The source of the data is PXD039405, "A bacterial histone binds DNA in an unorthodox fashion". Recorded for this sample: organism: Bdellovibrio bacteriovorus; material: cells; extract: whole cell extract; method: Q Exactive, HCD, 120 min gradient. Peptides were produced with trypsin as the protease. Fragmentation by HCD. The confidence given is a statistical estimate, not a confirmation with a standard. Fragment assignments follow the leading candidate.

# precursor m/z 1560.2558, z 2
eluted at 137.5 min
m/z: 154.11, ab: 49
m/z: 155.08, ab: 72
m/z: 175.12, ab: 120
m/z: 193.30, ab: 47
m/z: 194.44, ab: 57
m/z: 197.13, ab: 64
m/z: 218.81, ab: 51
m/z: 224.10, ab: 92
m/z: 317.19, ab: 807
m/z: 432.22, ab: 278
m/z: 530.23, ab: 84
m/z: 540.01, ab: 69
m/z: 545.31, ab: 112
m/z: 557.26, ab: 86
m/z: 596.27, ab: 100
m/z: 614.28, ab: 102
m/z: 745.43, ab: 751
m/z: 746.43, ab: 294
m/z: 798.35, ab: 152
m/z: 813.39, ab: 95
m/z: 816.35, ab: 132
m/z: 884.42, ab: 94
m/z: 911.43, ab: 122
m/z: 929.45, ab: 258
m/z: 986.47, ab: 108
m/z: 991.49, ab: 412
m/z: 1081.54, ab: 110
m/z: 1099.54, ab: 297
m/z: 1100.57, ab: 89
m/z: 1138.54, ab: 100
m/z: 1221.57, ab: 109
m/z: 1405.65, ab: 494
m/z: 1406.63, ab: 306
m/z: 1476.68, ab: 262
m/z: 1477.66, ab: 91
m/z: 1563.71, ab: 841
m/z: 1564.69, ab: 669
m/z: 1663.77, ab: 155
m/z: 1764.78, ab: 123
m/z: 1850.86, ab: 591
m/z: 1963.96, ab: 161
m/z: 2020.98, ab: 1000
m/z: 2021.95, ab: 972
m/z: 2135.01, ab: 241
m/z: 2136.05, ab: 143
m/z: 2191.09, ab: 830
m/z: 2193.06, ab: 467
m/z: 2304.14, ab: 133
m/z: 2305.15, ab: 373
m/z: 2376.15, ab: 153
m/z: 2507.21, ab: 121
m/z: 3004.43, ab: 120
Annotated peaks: 175.12 is y1 | 317.19 is y3 | 432.22 is y4 | 545.31 is y5 | 745.43 is y7 | 991.49 is y9 | 1405.65 is y13 | 1476.68 is y14 | 1563.71 is y15 | 1850.86 is y18 | 1963.96 is y19 | 2020.98 is y20 | 2191.09 is y22 | 2304.14 is y23 | 155.08 is b2 | 614.28 is b7 | 816.35 is b9 | 929.45 is b10 | 986.47 is b11 | 1099.54 is b12 | 224.10 is b3-H2O | 596.27 is b7-H2O | 798.35 is b9-H2O | 911.43 is b10-H2O | 1081.54 is b12-H2O | 1138.54 is b13-H2O | 557.26 is internal PSLSGD
Sequence: GPSLSGDMALGIGISTVSAGQNDMDSLIDAAR (confidence 0.99)
Chemical formula: C128H215N37O49S2
Monoisotopic mass: 3118.4911 Da
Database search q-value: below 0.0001
Taxon: Bdellovibrio bacteriovorus